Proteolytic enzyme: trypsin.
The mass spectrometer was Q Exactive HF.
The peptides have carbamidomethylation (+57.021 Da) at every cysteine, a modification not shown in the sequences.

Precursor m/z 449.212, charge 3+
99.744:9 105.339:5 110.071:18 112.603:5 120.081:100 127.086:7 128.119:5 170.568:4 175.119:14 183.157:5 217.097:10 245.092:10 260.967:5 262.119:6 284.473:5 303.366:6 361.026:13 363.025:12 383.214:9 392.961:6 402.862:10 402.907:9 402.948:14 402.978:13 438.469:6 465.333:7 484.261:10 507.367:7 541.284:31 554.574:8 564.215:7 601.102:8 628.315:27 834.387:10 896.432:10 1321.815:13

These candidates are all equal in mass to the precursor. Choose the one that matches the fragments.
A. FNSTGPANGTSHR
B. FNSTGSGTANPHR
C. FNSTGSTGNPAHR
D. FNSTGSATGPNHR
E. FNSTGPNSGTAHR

The answer is E, FNSTGPNSGTAHR. Matched b and y ions stand at 3 for A, 3 for B, 4 for C, 3 for D and 7 for E.

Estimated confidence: confident, 99%
Identified fragments: 110.071: imm H | 120.081: imm F | 175.119: y1+ | 245.092: b2-NH3+ | 262.119: b2+ | 383.214: y3+ | 484.261: y4+ | 541.284: y5+ | 628.315: y6+ | 896.432: y9+